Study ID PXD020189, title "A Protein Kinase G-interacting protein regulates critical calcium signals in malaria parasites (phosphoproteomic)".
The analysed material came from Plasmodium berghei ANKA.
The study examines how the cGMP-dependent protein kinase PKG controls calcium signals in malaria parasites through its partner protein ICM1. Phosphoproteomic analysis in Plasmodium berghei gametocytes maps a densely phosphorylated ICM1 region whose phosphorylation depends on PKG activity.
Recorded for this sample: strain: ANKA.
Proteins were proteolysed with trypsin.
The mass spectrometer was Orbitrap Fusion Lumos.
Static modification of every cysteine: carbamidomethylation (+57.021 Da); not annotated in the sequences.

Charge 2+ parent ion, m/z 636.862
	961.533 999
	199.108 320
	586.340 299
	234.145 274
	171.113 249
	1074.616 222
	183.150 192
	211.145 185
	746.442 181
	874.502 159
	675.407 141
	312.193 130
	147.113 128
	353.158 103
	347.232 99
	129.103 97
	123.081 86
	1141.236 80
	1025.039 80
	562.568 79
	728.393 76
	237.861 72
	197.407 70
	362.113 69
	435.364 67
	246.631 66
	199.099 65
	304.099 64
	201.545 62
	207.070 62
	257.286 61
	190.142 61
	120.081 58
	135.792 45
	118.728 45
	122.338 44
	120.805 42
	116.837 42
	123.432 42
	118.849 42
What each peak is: 147.11 [y1], 234.15 [y2], 347.23 [y3], 675.41 [y6], 746.44 [y7], 874.50 [y8], 961.53 [y9], 1074.62 [y10], 586.34 [y11++], 199.11 [b2], 312.19 [b3], 129.10 [y1-H2O], 171.11 [a2], 183.15 [internal PI-CO], 211.15 [internal PI]
ID: TPISQATNILSK, 99%
Molecular formula: C55H97N15O19
Theoretical neutral mass: 1271.7085 Da
Bonds covered: 9 of 11
Measured neutral mass: 1271.709 Da
Order taken from the database: T7-I9